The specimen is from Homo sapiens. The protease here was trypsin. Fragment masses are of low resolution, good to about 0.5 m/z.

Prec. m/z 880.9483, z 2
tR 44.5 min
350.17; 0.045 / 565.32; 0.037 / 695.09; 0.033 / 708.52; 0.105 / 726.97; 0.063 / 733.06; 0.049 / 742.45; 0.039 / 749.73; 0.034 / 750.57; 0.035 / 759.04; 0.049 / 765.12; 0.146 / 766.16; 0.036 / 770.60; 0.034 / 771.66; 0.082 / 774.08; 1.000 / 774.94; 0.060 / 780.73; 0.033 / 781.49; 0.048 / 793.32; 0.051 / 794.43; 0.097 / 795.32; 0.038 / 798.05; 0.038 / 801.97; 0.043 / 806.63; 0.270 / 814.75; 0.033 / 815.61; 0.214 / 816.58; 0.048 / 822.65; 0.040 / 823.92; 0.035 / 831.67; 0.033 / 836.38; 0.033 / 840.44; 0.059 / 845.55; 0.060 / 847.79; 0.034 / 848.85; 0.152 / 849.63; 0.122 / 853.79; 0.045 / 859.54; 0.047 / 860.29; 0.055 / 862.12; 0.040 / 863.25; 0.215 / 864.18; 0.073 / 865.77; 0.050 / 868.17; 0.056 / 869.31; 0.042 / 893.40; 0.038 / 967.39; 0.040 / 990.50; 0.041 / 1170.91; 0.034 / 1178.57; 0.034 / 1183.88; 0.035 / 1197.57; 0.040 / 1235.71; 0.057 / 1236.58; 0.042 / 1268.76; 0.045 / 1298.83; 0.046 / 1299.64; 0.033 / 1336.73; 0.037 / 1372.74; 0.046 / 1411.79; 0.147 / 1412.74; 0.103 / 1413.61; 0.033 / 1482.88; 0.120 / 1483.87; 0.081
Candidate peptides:
1. TLPLTGSTFHDQIAM[+15.9949]L, 0.99
Modified residues: oxidation on M15; Chemical formula: C78H125N19O25S; Theoretical neutral mass: 1759.8815 Da; Precursor error: +0.3 ppm; Matched intensity: 51%; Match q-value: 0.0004; From protein: Double-stranded RNA-specific adenosine deaminase (ADAR, P55265); Neutral mass: 1759.882 Da; Peptide ends: one end was not made by the enzyme; Order not fixed by the main ion series: T1-L2, P3-L4, S7-T8, F9-Q12
Marked peaks: 350.17 y3 | 990.50 y8 | 1178.57 y10 | 1235.71 y11 | 1336.73 y12 | 774.08 y14++ | 771.66 b8 | 1298.83 b12 | 1411.79 b13 | 1482.88 b14 | 815.61 b15++ | 765.12 y14-H2O++ | 565.32 b6-H2O | 806.63 b15-H2O++ | 1236.58 y11 M+1 | 1299.64 b12 M+1 | 1412.74 b13 M+1 | 1483.87 b14 M+1